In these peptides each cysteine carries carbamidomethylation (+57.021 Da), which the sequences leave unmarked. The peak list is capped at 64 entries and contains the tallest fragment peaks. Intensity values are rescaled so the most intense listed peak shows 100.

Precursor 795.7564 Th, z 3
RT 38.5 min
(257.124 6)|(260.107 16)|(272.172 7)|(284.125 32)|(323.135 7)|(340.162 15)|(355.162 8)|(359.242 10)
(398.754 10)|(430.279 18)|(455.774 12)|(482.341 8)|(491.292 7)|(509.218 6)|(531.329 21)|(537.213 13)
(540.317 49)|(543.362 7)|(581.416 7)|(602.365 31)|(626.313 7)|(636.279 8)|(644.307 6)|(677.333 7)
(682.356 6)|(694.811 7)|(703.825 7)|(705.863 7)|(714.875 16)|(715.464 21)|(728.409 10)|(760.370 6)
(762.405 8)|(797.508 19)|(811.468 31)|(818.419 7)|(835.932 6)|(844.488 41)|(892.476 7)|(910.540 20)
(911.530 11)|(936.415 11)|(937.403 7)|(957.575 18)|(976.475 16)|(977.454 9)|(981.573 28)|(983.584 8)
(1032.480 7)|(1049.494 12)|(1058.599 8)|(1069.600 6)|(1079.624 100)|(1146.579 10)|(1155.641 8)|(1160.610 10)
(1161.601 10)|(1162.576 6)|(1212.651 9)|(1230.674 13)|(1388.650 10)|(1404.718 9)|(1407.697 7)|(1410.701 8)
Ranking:
#1 MDFAVLTATEAGVPGEPGVALIAR | 60%
Measured neutral mass: 2384.247 Da
Peak identities:
359.24  y3
543.36  y5
398.75  y8(2+)
1079.62  y11
540.32  y11(2+)
677.33  b6
760.37  b7-H2O
284.13  PGE internal
Probable second peptide in the scan: RVLIVDDVASSGDTLELATALAR, charge 3, m/z 795.77; its peaks: y4 430.28, y5 531.33, b5 581.42, y6 602.37, b7 811.47, y8 844.49, b8 910.54, y9 957.58, b9 981.57, b11 1155.64, y12 1230.67

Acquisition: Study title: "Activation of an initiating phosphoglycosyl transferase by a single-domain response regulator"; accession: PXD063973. The sample analysed here came from Myxococcus xanthus DK 1622. Conditions of this sample: strain: DK1622 background; material: cells. The sample was digested using trypsin. Peptides were fragmented with HCD and the spectra were recorded on Orbitrap Exploris 480.